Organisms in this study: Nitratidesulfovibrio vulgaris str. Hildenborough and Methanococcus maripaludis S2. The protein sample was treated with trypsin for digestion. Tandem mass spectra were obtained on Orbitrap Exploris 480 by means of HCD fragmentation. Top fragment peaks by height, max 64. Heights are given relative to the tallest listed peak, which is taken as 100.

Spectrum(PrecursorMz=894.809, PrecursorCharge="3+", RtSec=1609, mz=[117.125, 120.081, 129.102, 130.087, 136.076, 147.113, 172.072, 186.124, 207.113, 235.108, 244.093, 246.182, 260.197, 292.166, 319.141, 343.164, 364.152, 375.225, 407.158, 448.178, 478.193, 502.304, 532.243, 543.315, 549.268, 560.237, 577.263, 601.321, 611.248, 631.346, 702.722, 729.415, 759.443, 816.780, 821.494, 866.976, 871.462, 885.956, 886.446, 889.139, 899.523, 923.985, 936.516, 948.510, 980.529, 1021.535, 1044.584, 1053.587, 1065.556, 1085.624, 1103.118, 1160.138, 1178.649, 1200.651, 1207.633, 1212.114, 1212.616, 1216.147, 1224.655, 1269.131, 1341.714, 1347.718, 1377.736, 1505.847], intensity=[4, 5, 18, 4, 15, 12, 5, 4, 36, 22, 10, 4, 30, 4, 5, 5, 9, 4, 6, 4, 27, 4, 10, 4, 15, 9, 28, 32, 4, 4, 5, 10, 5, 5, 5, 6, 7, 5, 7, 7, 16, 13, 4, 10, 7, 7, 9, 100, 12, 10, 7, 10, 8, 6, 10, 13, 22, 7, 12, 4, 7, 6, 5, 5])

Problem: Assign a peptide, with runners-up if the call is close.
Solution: AYENVPLYKEKFDSVGLKPEDIK
Posterior probability: 0.99

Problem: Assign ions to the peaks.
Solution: 120.081: imm(F); 129.102: y1-H2O; 130.087: y1-NH3; 136.076: imm(Y); 147.113: y1; 207.113: a2; 235.108: b2; 244.093: EN internal; 260.197: y2; 292.166: YK internal; 343.164: ENV internal; 364.152: b3; 375.225: y3; 407.158: YEN internal; 478.193: b4; 502.304: PLYK internal; 543.315: y10^2; 549.268: a5; 560.237: b5-NH3; 577.263: b5; 601.321: y5; 631.346: PLYKE internal; 729.415: y6; 759.443: PLYKEK internal; 816.780: y21^3; 866.976: y15^2; 889.139: p-NH3^3; 899.523: y8; 948.510: y16^2; 1044.584: y18-H2O^2; 1053.587: y18^2; 1085.624: y10; 1103.118: y19^2; 1160.138: y20^2; 1200.651: y11; 1212.114: b21^2; 1212.616: b21^2 13C; 1216.147: y21-NH3^2; 1224.655: y21^2; 1341.714: p^2; 1347.718: y12